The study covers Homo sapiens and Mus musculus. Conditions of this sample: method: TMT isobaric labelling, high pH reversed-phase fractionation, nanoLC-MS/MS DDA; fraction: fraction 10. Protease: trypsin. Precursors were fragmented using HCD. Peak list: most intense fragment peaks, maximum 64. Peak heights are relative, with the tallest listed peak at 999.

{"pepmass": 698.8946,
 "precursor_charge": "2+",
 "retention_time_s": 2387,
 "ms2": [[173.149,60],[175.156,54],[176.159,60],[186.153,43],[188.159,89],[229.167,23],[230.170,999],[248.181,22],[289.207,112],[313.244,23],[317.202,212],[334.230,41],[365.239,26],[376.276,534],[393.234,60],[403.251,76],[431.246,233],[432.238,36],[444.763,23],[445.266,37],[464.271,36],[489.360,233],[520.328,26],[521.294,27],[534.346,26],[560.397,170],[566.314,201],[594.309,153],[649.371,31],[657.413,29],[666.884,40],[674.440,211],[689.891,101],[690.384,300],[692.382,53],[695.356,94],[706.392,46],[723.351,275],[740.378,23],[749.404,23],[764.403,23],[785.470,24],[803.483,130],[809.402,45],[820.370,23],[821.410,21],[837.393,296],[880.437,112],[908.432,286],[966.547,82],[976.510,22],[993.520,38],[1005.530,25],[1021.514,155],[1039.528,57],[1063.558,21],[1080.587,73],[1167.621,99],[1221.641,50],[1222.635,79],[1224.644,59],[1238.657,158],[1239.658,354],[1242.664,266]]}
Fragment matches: 230.170 whole tag, 289.207 a1+, 317.202 b1+, 376.276 y1+, 403.251 a2+, 431.246 b2+, 489.360 y2+, 560.397 y3+, 566.314 a3+, 594.309 b3+, 657.413 y4-NH3+, 674.440 y4+, 689.891 prec-H2O++, 690.384 prec-NH3++, 695.356 a4+, 723.351 b4+, 785.470 y5-H2O+, 803.483 y5+, 809.402 a5+, 820.370 b5-NH3+, 837.393 b5+, 880.437 a6+, 908.432 b6+, 966.547 y6+, 993.520 a7+, 1021.514 b7+, 1063.558 y7-NH3+, 1080.587 y7+
ID: (tmt)-SNYENALK(tmt)
Assignment confidence: 99%
Mods: a TMT 6/10/11-plex tag on the N-terminus and a TMT 6/10/11-plex tag on K8
Formula: C56[13C]8H103N13[15N]2O19
Error: -1.2 ppm
Cleavages seen: 7 of 7
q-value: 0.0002
Protein match: Tetraspanin-6 (Tspan6, O70401)
Residues: 124-131
Protein's organism: Mus musculus
Order not shown by the fragments: none